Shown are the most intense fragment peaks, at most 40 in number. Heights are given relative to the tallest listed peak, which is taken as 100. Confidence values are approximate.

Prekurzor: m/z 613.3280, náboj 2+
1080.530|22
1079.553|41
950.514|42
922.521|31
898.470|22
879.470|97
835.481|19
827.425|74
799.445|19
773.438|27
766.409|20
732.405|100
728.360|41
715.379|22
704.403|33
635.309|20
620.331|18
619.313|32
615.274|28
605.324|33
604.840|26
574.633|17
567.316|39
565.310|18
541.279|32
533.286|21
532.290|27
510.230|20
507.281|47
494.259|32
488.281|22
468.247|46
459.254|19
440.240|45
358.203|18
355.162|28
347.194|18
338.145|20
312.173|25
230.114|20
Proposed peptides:
1. REVFSLFAEK | high, 90%
PTMs: none | Mass error: -7.2 ppm | Matched intensity: 38% | Cleavages seen: 6 of 9 | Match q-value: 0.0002 | Measured neutral mass: 1224.641 Da | Residues the ladder does not order: R1-F4
Fragment annotation:
1080.530|22 <unknown>
1079.553|41 <b9>
950.514|42 <b8>
922.521|31 <y8-18>
898.470|22 <unknown>
879.470|97 <b7>
835.481|19 <unknown>
827.425|74 <unknown>
799.445|19 <unknown>
773.438|27 <unknown>
766.409|20 <unknown>
732.405|100 <b6>
728.360|41 <unknown>
715.379|22 <b6-17>
704.403|33 <unknown>
635.309|20 <unknown>
620.331|18 <unknown>
619.313|32 <b5>
615.274|28 <unknown>
605.324|33 <unknown>
604.840|26 <unknown>
574.633|17 <unknown>
567.316|39 <unknown>
565.310|18 <unknown>
541.279|32 <unknown>
533.286|21 <unknown>
532.290|27 <b4>
510.230|20 <unknown>
507.281|47 <unknown>
494.259|32 <y4>
488.281|22 <unknown>
468.247|46 <unknown>
459.254|19 <unknown>
440.240|45 <b7^2>
358.203|18 <unknown>
355.162|28 <unknown>
347.194|18 <y3>
338.145|20 <unknown>
312.173|25 <unknown>
230.114|20 <unknown>

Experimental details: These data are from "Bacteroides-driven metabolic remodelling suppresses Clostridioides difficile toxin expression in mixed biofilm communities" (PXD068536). Sample from Phocaeicola dorei CL02T00C15. Sample conditions: strain: CL02T00C15; medium: SAB+ broth. The protease here was trypsin. What were the spectra measured on? timsTOF Pro.